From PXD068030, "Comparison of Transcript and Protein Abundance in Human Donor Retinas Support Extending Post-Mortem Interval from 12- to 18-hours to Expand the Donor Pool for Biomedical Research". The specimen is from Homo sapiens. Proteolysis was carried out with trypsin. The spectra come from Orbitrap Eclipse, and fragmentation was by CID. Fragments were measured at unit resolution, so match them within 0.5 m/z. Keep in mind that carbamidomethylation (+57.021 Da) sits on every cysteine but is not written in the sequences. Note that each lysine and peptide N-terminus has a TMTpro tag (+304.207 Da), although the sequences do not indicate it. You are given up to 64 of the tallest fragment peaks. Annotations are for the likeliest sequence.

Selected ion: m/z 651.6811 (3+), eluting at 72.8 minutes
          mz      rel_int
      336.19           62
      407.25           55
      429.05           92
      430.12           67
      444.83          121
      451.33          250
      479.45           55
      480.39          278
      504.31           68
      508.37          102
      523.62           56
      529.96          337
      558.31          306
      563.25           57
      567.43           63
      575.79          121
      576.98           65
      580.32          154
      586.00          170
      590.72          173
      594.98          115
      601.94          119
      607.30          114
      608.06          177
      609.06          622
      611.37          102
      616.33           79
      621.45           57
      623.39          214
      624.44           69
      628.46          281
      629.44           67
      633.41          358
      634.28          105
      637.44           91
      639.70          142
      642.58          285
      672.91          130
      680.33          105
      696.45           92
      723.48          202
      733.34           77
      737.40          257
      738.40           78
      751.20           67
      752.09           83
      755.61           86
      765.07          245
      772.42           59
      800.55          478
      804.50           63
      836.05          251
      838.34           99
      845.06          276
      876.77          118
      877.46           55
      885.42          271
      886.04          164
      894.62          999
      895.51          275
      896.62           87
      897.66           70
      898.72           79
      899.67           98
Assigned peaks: 894.62 (b18++) | 609.06 (b11++) | 800.55 (b16-H2O++) | 529.96 (b9++) | 558.31 (b10++) | 845.06 (b17++) | 737.40 (y8) | 723.48 (b14++) | 672.91 (b13++) | 680.33 (y7) | 508.37 (y5) | 838.34 (y9) | 637.44 (b12++) | 738.40 (y8 iso1) | 336.19 (y3) | 407.25 (y4) | 877.46 (y10-H2O)
Possible identities:
- AAEAVAAAVGTGATTAAVM[+15.9949] - highly likely, 90%
Monoisotopic mass: 1952.0209 Da; Precursor error: +0.3 ppm; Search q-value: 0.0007; Species: Homo sapiens; Observed mass: 1952.021 Da; Termini: one end was not made by the enzyme; Order taken from the database: A1-V9